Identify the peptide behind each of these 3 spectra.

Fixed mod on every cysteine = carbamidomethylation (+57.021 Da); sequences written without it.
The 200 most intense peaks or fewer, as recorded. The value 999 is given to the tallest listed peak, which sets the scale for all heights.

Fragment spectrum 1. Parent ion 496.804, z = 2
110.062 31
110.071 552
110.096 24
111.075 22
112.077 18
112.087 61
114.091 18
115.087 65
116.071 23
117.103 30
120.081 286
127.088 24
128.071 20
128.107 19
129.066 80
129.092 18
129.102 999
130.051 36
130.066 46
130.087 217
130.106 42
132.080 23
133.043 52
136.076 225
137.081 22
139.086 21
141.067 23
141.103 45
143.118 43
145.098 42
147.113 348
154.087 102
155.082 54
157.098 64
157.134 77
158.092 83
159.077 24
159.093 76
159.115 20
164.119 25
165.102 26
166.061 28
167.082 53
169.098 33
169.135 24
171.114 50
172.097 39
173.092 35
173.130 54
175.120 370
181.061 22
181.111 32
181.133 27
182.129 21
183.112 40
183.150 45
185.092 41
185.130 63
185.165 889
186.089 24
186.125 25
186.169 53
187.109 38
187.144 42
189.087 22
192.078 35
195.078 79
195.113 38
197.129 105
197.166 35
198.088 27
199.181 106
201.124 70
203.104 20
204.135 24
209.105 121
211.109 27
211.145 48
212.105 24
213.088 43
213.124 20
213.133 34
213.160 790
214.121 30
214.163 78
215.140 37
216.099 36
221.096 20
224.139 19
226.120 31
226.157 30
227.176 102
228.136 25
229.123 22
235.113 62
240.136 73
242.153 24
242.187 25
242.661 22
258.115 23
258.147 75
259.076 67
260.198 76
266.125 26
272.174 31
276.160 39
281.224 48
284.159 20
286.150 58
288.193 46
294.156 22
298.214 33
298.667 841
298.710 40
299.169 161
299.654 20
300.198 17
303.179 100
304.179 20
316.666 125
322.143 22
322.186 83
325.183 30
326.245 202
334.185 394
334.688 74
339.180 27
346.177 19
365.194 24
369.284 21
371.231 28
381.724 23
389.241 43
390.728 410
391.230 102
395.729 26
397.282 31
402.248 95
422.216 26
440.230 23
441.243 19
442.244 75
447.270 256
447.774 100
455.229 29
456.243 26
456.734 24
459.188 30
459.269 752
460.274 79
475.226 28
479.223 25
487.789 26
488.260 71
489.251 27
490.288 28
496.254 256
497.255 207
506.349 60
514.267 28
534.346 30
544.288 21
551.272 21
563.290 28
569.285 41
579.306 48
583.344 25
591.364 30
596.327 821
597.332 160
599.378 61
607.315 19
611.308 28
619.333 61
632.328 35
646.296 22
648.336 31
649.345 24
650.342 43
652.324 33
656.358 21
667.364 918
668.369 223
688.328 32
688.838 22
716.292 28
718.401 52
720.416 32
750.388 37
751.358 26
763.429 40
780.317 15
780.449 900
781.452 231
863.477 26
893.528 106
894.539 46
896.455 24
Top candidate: VLLAHGVGAR (confidence 90%)
Modified residues: none; Precursor neutral mass: 991.593 Da; Stretches of unproven order: G8-A9
Assigned peaks: 175.12 y1; 303.18 y3; 402.25 y4; 459.27 y5; 596.33 y6; 298.67 y6 2+; 667.36 y7; 334.19 y7 2+; 780.45 y8; 390.73 y8 2+; 893.53 y9; 447.27 y9 2+; 213.16 b2; 326.25 b3; 397.28 b4; 534.35 b5; 591.36 b6; 158.09 y1-NH3; 286.15 y3-NH3; 442.24 y5-NH3; 579.31 y6-NH3; 650.34 y7-NH3; 763.43 y8-NH3; 185.17 a2; 369.28 a4; 506.35 a5; 129.07 internal-GA; 129.10 internal-GV-CO; 157.10 internal-GV; 157.13 internal-LA-CO; 181.11 internal-AH-CO; 185.13 internal-LA; 199.18 internal-LL-CO; 209.11 internal-AH; 214.12 internal-GVG; 227.18 internal-LL; 228.14 internal-VGA; 266.13 internal-AHG; 294.16 internal-HGV; 298.21 internal-LLA; 322.19 internal-LAH; 365.19 internal-AHGV; 110.07 Imm-H; 112.09 Imm-R-NH3; 111.08 Imm-H isotope; 186.17 a2 isotope; 214.16 b2 isotope; 299.17 y6 2+ isotope; 304.18 y3 isotope; 334.69 y7 2+ isotope; 391.23 y8 2+ isotope; 447.77 y9 2+ isotope; 460.27 y5 isotope; 597.33 y6 isotope; 668.37 y7 isotope; 781.45 y8 isotope; 894.54 y9 isotope

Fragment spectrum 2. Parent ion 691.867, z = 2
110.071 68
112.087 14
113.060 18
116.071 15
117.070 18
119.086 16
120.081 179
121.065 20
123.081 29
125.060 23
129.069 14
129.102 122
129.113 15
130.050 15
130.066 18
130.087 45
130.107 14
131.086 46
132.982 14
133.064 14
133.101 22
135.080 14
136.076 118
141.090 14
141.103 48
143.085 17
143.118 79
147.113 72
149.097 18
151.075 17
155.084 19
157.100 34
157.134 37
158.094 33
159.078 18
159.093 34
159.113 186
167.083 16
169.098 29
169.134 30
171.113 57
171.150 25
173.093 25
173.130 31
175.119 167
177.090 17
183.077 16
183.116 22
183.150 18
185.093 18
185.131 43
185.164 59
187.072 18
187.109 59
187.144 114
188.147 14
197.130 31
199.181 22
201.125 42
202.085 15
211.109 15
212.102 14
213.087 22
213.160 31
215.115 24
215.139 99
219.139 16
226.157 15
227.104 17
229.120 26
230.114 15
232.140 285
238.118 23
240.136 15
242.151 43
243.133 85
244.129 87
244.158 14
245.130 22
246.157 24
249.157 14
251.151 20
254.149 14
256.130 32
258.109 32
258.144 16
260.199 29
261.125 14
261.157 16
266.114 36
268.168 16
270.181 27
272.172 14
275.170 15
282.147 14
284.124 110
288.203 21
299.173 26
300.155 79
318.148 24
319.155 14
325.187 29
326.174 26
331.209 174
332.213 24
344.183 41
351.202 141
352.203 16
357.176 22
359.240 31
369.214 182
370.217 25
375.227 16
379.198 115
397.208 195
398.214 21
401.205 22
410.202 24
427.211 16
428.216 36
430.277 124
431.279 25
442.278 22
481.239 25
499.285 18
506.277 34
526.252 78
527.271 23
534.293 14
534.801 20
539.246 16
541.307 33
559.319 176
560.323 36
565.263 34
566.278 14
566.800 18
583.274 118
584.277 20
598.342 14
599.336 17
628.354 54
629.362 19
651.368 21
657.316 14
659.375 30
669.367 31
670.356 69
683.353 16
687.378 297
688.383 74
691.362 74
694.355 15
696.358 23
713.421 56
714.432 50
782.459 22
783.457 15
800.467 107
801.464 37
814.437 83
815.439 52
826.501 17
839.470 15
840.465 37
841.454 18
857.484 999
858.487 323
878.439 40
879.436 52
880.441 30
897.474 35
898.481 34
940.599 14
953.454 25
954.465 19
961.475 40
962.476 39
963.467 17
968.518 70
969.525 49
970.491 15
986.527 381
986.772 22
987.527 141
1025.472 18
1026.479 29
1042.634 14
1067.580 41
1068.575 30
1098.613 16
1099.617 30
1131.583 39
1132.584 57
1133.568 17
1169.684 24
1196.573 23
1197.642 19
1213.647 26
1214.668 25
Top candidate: [Gln->pyro-Glu]-QATLEGLQEVVGR (confidence 99%)
Modified residues: cyclisation to pyroglutamate on the N-terminus; Protein match: EMILIN-1 (EMILIN1, Q9Y6C2); Species: Homo sapiens; Precursor neutral mass: 1381.719 Da; Stretches of unproven order: Q1-A2
Assigned peaks: 175.12 y1; 232.14 y2; 331.21 y3; 430.28 y4; 559.32 y5; 687.38 y6; 800.47 y7; 857.48 y8; 986.53 y9; 1099.62 y10; 183.08 b2; 284.12 b3; 397.21 b4; 526.25 b5; 583.27 b6; 696.36 b7; 953.45 b9; 158.09 y1-NH3; 215.12 y2-NH3; 541.31 y5-H2O; 669.37 y6-H2O; 670.36 y6-NH3; 782.46 y7-H2O; 839.47 y8-H2O; 840.47 y8-NH3; 968.52 y9-H2O; 266.11 b3-H2O; 379.20 b4-H2O; 565.26 b6-H2O; 155.08 a2; 256.13 a3; 369.21 a4; 683.35 precursor-NH3 2+; 143.12 internal-GL-CO; 159.08 internal-EG-CO; 171.11 internal-GL; 173.09 internal-AT; 187.07 internal-EG; 187.14 internal-TL-CO; 197.13 internal-TL-H2O; 201.13 internal-EV-CO; 211.11 internal-EV-H2O; 215.14 internal-TL; 229.12 internal-EV; 230.11 internal-QE-CO; 242.15 internal-LQ; 243.13 internal-LE; 258.11 internal-QE; 282.15 internal-LEG-H2O; 299.17 internal-GLQ; 300.16 internal-LEG; 326.17 internal-TLE-H2O; 344.18 internal-TLE; 357.18 internal-QEV; 401.21 internal-TLEG; 428.22 internal-EGLQ; 112.09 Imm-R-NH3; 129.11 Imm-R; 188.15 internal-TL-CO isotope; 332.21 y3 isotope; 370.22 a4 isotope; 398.21 b4 isotope; 431.28 y4 isotope; 560.32 y5 isotope; 584.28 b6 isotope; 688.38 y6 isotope; 783.46 y7-H2O isotope; 801.46 y7 isotope; 858.49 y8 isotope; 954.47 b9 isotope; 969.53 y9-H2O isotope; 987.53 y9 isotope

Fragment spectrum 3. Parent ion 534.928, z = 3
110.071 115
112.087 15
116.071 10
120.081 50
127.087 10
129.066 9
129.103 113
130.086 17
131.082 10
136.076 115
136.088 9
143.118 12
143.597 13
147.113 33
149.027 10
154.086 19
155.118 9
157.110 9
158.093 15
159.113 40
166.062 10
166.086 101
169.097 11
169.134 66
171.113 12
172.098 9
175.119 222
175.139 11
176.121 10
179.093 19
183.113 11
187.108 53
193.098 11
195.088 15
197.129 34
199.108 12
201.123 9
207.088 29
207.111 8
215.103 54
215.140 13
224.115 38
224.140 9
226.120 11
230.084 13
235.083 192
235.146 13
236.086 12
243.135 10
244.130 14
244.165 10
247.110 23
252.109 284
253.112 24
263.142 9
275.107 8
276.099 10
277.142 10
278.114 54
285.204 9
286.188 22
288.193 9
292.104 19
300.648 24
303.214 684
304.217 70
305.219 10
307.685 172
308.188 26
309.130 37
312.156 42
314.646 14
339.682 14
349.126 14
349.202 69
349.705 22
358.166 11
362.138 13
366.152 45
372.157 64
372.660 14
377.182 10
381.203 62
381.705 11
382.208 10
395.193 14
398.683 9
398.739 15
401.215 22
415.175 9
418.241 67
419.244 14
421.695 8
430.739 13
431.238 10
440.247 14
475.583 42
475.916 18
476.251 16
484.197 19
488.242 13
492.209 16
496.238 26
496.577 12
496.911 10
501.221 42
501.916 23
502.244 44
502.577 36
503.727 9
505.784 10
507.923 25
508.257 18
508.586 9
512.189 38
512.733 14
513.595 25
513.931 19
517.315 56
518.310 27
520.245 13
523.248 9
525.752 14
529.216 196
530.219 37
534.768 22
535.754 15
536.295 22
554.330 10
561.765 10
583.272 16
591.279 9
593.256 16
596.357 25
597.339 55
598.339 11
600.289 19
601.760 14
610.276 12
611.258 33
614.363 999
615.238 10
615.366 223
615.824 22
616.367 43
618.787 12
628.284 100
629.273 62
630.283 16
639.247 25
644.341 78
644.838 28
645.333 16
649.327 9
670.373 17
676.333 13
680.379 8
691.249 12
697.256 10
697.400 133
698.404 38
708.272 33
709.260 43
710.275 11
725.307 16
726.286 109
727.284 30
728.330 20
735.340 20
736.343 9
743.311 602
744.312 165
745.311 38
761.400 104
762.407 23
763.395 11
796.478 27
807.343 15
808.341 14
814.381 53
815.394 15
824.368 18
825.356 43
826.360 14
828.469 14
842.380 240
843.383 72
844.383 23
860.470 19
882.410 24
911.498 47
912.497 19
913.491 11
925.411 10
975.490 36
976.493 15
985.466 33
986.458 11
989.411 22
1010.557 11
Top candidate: NHGGYVDVM[Oxidation]PVDKR (confidence 99%)
Modified residues: oxidation on M9; Protein match: Cysteine-rich secretory protein LCCL domain-containing 1 (CRISPLD1, Q9H336); Species: Homo sapiens; Precursor neutral mass: 1601.762 Da; Stretches of unproven order: none
Assigned peaks: 175.12 y1; 303.21 y2; 418.24 y3; 517.32 y4; 614.36 y5; 307.69 y5 2+; 761.40 y6; 381.20 y6 2+; 860.47 y7; 430.74 y7 2+; 975.49 y8; 676.33 y12 2+; 496.91 y13 3+; 252.11 b2; 309.13 b3; 366.15 b4; 529.22 b5; 628.28 b6; 314.65 b6 2+; 743.31 b7; 372.16 b7 2+; 842.38 b8; 421.70 b8 2+; 989.41 b9; 157.11 y1-H2O; 158.09 y1-NH3; 285.20 y2-H2O; 286.19 y2-NH3; 143.60 y2-NH3 2+; 401.22 y3-NH3; 596.36 y5-H2O; 597.34 y5-NH3; 697.40 y6-CH4SO; 349.20 y6-CH4SO 2+; 398.74 y7-CH4SO 2+; 911.50 y8-CH4SO; 1010.56 y9-CH4SO; 644.34 y12-CH4SO 2+; 235.08 b2-NH3; 292.10 b3-NH3; 349.13 b4-NH3; 512.19 b5-NH3; 610.28 b6-H2O; 611.26 b6-NH3; 725.31 b7-H2O; 726.29 b7-NH3; 824.37 b8-H2O; 825.36 b8-NH3; 925.41 b9-CH4SO; 224.12 a2; 501.22 a5; 600.29 a6; 814.38 a8; 513.60 precursor-CH4SO 3+; 169.13 internal-PV-CO; 187.11 internal-VD-CO; 195.09 internal-HG; 197.13 internal-PV; 215.10 internal-VD; 235.15 internal-YV-CO; 244.13 internal-DK; 247.11 internal-VM[Oxidation]; 263.14 internal-YV; 278.11 internal-GGY; 312.16 internal-PVD; 362.14 internal-DVM[Oxidation]; 377.18 internal-GGYV; 415.18 internal-HGGY; 440.25 internal-PVDK; 110.07 Imm-H; 112.09 Imm-R-NH3; 136.08 Imm-Y; 176.12 y1 isotope; 236.09 b2-NH3 isotope; 253.11 b2 isotope; 304.22 y2 isotope; 305.22 y2 2nd isotope; 308.19 y5 2+ isotope; 349.71 y6-CH4SO 2+ isotope; 372.66 b7 2+ isotope; 381.71 y6 2+ isotope; 382.21 y6 2+ 2nd isotope; 419.24 y3 isotope; 431.24 y7 2+ isotope; 513.93 precursor-CH4SO 3+ isotope; 530.22 b5 isotope; 598.34 y5-NH3 isotope; 615.37 y5 isotope; 616.37 y5 2nd isotope; 644.84 y12-CH4SO 2+ isotope; 698.40 y6-CH4SO isotope; 727.28 b7-NH3 isotope; 744.31 b7 isotope; 745.31 b7 2nd isotope; 762.41 y6 isotope; 826.36 b8-NH3 isotope; 843.38 b8 isotope; 844.38 b8 2nd isotope; 912.50 y8-CH4SO isotope; 976.49 y8 isotope

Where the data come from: The sample was sourced from Homo sapiens. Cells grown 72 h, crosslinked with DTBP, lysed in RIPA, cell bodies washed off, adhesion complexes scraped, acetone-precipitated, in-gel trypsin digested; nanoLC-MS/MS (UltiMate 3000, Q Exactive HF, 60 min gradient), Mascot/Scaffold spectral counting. Conditions of this sample: material: integrin adhesion complexes from keratinocytes; time: 72 h culture; extract: DTBP-crosslinked integrin adhesion complex isolation, in-gel trypsin digestion. Proteins were cut into peptides with trypsin. Instrument for these spectra: Q Exactive HF.